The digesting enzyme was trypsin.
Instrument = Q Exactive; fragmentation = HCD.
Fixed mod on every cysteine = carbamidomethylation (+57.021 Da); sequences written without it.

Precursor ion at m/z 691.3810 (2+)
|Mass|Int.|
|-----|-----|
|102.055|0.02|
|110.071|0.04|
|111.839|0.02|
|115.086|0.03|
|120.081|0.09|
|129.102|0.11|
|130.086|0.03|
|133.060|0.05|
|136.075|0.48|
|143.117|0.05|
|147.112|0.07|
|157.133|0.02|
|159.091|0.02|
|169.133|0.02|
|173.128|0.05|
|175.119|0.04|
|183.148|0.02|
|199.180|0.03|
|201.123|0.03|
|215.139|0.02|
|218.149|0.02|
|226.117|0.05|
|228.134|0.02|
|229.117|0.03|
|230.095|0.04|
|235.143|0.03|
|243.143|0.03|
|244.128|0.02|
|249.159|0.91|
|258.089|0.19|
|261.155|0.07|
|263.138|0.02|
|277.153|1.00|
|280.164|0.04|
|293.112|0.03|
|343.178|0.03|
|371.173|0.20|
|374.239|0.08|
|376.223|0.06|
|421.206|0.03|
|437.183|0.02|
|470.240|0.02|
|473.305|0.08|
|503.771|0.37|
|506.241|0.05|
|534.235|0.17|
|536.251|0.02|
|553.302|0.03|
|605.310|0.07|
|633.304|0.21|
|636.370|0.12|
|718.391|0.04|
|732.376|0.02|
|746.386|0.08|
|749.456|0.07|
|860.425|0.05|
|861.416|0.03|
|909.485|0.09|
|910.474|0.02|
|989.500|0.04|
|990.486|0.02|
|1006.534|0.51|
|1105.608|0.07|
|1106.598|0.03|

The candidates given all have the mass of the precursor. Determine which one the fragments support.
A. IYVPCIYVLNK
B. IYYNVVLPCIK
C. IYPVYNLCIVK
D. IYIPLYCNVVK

Result: A, IYVPCIYVLNK.

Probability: 99%
Assigned peaks: y1-H2O 129.10 | y1-NH3 130.09 | immonium Y 136.08 | y1 147.11 | internal-LN 228.13 | internal-PC-CO 230.10 | internal-YV-CO 235.14 | y2-H2O 243.14 | y2-NH3 244.13 | a2 249.16 | internal-PC 258.09 | y2 261.16 | internal-YV 263.14 | b2 277.15 | internal-PCI 371.17 | y3 374.24 | b3 376.22 | internal-CIY 437.18 | internal-VPCI 470.24 | y4 473.31 | y8++ 503.77 | internal-PCIY 534.24 | internal-CIYV 536.25 | y9++ 553.30 | a5 605.31 | b5 633.30 | y5 636.37 | a6 718.39 | b6 746.39 | y6 749.46 | y7 909.49 | y8-NH3 989.50 | y8 1006.53 | y9 1105.61